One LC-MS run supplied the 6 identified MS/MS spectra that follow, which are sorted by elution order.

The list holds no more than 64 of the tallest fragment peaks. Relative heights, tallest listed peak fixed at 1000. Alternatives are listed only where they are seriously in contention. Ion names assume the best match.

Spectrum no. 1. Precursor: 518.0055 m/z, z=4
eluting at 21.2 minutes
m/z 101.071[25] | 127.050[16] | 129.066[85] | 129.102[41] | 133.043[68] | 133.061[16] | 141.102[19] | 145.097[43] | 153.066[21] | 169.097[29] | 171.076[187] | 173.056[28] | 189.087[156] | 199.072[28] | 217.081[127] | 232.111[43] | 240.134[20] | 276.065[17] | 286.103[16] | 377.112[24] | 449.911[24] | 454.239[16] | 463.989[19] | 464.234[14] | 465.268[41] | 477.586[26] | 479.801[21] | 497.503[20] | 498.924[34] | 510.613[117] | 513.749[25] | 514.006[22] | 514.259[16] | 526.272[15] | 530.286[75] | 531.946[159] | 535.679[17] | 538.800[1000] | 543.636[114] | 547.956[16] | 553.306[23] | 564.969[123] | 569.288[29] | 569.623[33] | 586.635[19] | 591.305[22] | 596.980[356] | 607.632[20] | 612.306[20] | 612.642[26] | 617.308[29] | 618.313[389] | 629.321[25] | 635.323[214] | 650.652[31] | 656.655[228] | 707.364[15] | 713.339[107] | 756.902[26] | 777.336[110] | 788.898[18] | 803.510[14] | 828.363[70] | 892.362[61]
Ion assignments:
* 101.071 = imm Q
* 133.043 = imm C(cam)
* 189.087 = a2
* 199.072 = b2-H2O
* 217.081 = b2
* 276.065 = internal-DC[Carbamidomethyl]
* 377.112 = b3
* 449.911 = y11(3+)
* 463.989 = y15(4+)
* 498.924 = y12(3+)
* 513.749 = precursor-NH3(4+)
* 530.286 = y9-NH3(2+)
* 531.946 = y13(3+)
* 538.800 = y9(2+)
* 564.969 = y14(3+)
* 618.313 = y15(3+)
* 656.655 = y16(3+)
* 788.898 = y13-NH3(2+)
Matches: {"TDC[Carbamidomethyl]VVM[Oxidation]RDPQTKRSRGF": 0.95}
Error: -0.6 ppm

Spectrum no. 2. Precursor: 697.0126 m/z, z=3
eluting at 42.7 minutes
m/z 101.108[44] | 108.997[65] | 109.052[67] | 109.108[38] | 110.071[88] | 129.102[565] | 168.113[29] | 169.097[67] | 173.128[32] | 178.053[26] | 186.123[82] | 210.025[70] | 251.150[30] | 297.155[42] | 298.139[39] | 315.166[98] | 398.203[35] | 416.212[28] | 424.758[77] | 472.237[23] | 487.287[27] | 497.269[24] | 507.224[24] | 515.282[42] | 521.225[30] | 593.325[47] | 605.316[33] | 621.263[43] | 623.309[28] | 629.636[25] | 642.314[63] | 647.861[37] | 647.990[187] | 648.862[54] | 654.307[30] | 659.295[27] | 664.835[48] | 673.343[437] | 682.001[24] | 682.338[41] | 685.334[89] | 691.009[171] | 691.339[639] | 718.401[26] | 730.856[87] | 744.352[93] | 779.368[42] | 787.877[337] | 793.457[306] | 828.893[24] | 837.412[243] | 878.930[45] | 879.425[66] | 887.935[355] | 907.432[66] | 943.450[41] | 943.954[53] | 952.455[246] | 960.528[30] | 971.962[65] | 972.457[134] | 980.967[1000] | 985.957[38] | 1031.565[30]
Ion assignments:
* 101.108 = a1
* 110.071 = imm H
* 168.113 = b2-H2O
* 169.097 = b2-NH3
* 186.123 = b2
* 297.155 = b3-H2O
* 298.139 = b3-NH3
* 315.166 = b3
* 398.203 = b4-H2O
* 416.212 = b4
* 424.758 = y7(2+)
* 487.287 = a5
* 497.269 = b5-H2O
* 515.282 = b5
* 521.225 = b9(2+)
* 593.325 = y10(2+)
* 605.316 = y5-NH3
* 621.263 = b11(2+)
* 664.835 = y11-NH3(2+)
* 673.343 = y11(2+)
* 691.009 = precursor-H2O(3+)
* 691.339 = precursor-NH3(3+)
* 718.401 = y6-NH3
* 730.856 = y12(2+)
* 744.352 = b7
* 779.368 = y13-NH3(2+)
* 787.877 = y13(2+)
* 828.893 = y14-NH3(2+)
* 837.412 = y14(2+)
* 878.930 = y15-H2O(2+)
* 879.425 = y15-NH3(2+)
* 887.935 = y15(2+)
* 943.450 = y16-H2O(2+)
* 943.954 = y16-H2O(2+) M+1
* 952.455 = y16(2+)
* 960.528 = y8-NH3
* 971.962 = y17-H2O(2+)
* 972.457 = y17-NH3(2+)
* 980.967 = y17(2+)
* 1031.565 = y9-NH3
Matches: {"KGETVNDC[Carbamidomethyl]HAEIISRRGF": 0.99}
Error: -0.5 ppm

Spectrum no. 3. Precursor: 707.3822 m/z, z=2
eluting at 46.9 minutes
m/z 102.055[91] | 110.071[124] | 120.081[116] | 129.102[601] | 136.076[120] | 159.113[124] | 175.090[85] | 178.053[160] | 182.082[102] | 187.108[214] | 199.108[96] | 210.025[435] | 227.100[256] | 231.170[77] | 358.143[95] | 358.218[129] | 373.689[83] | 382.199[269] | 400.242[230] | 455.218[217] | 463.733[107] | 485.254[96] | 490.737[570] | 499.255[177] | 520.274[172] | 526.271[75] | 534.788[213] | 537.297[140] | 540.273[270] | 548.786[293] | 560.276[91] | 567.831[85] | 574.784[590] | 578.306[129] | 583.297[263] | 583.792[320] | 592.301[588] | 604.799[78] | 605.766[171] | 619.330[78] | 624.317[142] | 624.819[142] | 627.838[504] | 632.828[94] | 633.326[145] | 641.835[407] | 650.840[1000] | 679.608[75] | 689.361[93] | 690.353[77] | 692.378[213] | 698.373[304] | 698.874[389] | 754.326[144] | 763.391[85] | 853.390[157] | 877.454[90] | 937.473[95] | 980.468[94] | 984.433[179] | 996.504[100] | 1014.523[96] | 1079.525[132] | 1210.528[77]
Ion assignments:
* 102.055 = imm E
* 110.071 = imm H
* 136.076 = imm Y
* 159.113 = internal-VS-CO
* 187.108 = internal-VS
* 199.108 = internal-PE-CO
* 227.100 = internal-PE
* 231.170 = y2
* 373.689 = b6-NH3(2+)
* 382.199 = b6(2+)
* 400.242 = b3
* 455.218 = b7-NH3(2+)
* 463.733 = b7(2+)
* 490.737 = b8-NH3(2+)
* 499.255 = b8(2+)
* 520.274 = b4-NH3
* 537.297 = b4
* 540.273 = b9-NH3(2+)
* 548.786 = b9(2+)
* 583.297 = b10-H2O(2+)
* 583.792 = b10-NH3(2+)
* 592.301 = b10(2+)
* 632.828 = b11-H2O(2+)
* 633.326 = b11-NH3(2+)
* 641.835 = b11(2+)
* 698.373 = precursor-H2O(2+)
* 698.874 = precursor-NH3(2+)
* 763.391 = b6
* 980.468 = b8-NH3
* 996.504 = y9-H2O
* 1014.523 = y9
* 1079.525 = b9-NH3
Matches: {"SRRHPEYAVSVL": 0.98}
Error: -1.8 ppm

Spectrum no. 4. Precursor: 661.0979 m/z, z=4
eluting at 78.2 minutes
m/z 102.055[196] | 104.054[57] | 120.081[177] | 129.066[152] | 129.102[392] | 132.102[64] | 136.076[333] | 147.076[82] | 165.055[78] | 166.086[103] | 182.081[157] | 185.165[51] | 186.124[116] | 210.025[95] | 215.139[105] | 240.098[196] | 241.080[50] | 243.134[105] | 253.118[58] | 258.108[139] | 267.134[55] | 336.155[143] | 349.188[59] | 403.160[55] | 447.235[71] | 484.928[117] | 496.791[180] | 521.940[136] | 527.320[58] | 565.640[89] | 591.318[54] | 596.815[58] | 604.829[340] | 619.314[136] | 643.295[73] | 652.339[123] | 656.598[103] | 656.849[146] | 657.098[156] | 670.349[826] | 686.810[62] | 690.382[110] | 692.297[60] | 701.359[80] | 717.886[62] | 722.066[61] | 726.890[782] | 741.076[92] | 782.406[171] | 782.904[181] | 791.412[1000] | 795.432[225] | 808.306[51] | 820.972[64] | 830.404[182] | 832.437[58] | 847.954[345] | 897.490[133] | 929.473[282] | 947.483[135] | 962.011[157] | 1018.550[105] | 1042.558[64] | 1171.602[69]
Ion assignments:
* 102.055 = a1
* 104.054 = imm M
* 120.081 = imm F
* 136.076 = imm Y
* 166.086 = y1
* 186.124 = internal-GK
* 215.139 = internal-IE-CO
* 240.098 = b2-H2O
* 241.080 = b2-NH3
* 243.134 = internal-IE
* 258.108 = b2
* 349.188 = internal-YGK
* 403.160 = b3-H2O
* 447.235 = y12(3+)
* 484.928 = y13(3+)
* 496.791 = y9(2+)
* 565.640 = y15(3+)
* 604.829 = y11(2+)
* 656.598 = precursor-H2O(4+)
* 656.849 = precursor-NH3(4+)
* 657.098 = precursor-NH3(4+) M+1
* 670.349 = y12(2+)
* 701.359 = b6-H2O
* 717.886 = y13-H2O(2+)
* 722.066 = y19(3+)
* 726.890 = y13(2+)
* 741.076 = y20(3+)
* 782.406 = y14-H2O(2+)
* 782.904 = y14-NH3(2+)
* 791.412 = y14(2+)
* 795.432 = y21(3+)
* 830.404 = b7-H2O
* 847.954 = y15(2+)
* 897.490 = y16(2+)
* 929.473 = b8-H2O
* 947.483 = b8
* 962.011 = y17(2+)
* 1018.550 = y18(2+)
* 1042.558 = b9-H2O
* 1171.602 = b10-H2O
Matches: {"EQYGKIEVIEIMTDRGSGKKRGF": 0.99}
Error: -2.6 ppm

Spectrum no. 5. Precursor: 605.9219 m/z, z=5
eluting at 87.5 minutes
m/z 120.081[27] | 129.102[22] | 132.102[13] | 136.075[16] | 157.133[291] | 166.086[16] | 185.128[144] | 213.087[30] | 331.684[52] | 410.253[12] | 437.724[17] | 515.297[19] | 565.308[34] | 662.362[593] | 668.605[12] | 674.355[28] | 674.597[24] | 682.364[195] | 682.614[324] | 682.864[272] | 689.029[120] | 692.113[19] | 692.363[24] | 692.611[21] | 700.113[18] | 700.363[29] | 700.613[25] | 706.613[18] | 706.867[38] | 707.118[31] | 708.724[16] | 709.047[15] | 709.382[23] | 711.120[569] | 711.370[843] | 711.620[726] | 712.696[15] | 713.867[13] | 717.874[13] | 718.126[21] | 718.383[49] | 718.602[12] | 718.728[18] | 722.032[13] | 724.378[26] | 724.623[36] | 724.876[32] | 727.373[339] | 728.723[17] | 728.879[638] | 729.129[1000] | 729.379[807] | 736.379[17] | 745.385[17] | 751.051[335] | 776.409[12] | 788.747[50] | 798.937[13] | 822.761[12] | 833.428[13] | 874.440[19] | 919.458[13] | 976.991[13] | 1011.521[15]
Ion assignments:
* 120.081 = imm F
* 157.133 = a2
* 166.086 = y1
* 185.128 = b2
* 331.684 = y6(2+)
* 410.253 = internal-PGVR
* 437.724 = y8(2+)
* 565.308 = y5
* 662.362 = y6
* 776.409 = y21(3+)
* 788.747 = b22(3+)
* 874.440 = y8
* 976.991 = y18-NH3(2+)
* 1011.521 = b19-NH3(2+)
Matches: {"LADGSVRFPITTPRPRC[Carbamidomethyl]GGLPDPGVRSF": 0.90}
Error: +0.5 ppm

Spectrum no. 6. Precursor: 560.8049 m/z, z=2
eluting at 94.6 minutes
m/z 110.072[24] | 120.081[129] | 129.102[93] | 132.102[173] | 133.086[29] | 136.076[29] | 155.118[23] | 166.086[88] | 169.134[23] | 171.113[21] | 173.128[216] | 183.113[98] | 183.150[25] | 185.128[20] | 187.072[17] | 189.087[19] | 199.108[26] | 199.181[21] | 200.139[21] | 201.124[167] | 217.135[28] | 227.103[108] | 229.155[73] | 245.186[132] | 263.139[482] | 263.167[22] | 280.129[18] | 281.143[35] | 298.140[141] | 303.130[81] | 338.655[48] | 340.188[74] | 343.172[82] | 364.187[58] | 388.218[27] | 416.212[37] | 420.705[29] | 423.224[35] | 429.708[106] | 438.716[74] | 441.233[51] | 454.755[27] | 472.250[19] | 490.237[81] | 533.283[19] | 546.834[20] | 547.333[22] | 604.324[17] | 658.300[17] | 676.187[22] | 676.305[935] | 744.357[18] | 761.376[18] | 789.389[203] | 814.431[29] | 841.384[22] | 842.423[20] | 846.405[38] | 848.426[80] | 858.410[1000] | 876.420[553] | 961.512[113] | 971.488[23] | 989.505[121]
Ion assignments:
* 120.081 = imm F
* 132.102 = y1
* 173.128 = internal-IS-CO
* 183.113 = internal-IS-H2O
* 187.072 = internal-AD
* 201.124 = internal-IS
* 245.186 = y2
* 281.143 = b5(2+)
* 338.655 = b6(2+)
* 343.172 = b3
* 429.708 = b8-H2O(2+)
* 438.716 = b8(2+)
* 490.237 = b4
* 658.300 = b6-H2O
* 676.305 = b6
* 789.389 = b7
* 848.426 = a8
* 858.410 = b8-H2O
* 876.420 = b8
* 961.512 = a9
* 971.488 = b9-H2O
* 989.505 = b9
Matches: {"RADFADISIL": 0.95}
Error: +2.5 ppm

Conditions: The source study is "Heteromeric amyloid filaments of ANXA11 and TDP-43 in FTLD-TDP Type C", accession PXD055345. The sample derives from Homo sapiens. Experimental condition: material: prefrontal cortex, sarkosyl-insoluble filament extract; clinical group: FTLD-TDP type C; extract: sarkosyl-insoluble, chymotrypsin digest; fraction: 3. The peptides result from digestion with chymotrypsin. The peptide ions were fragmented by HCD; the mass spectrometer was Q Exactive Plus.